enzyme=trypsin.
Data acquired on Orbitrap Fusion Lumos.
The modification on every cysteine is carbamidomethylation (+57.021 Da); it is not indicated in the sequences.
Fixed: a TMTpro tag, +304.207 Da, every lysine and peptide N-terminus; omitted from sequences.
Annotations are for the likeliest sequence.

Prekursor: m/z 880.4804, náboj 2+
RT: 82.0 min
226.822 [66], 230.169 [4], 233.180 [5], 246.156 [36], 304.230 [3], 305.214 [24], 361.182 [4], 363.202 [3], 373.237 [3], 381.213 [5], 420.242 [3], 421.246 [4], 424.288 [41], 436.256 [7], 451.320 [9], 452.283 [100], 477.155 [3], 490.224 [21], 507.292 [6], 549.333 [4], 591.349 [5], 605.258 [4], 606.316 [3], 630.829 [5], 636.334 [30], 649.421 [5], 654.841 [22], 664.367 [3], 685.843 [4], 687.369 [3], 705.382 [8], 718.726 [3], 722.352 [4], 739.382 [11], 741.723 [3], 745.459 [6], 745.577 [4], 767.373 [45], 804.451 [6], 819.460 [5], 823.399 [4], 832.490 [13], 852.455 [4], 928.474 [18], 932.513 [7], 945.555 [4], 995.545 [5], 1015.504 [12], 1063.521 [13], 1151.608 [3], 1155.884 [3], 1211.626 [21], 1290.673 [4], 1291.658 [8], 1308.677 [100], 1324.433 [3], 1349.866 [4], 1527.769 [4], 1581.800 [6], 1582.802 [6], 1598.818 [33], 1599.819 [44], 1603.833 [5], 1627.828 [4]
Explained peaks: y2 +AR 246.156 | y3 +D 361.182 | y4 +E 490.224 | y8 928.474 | y9 +S 1015.504 | y11 +PV 1211.626 | y11^2 606.316 | y12 +P 1308.677 | y12^2 654.841 | b1 +F 452.283 | b2 +P 549.333 | b4 +PV 745.459 | b5 +S 832.490 | y12-H2O 1290.673 | y12-NH3 1291.658 | a1 424.288 | internal PPVS 381.213 | internal PPVSPL 591.349 | whole tag 305.214
Possible sequences:
1) FPPVSPLLDEDAR: very strong
Modifications: only the fixed ones
Chemical formula: C74[13C]7H127N17[15N]2O24
Theoretical neutral mass: 1758.9477 Da
Error: -0.8 ppm
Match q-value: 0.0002
Order not shown by the fragments: P3-V4, P6-D9, A12-R13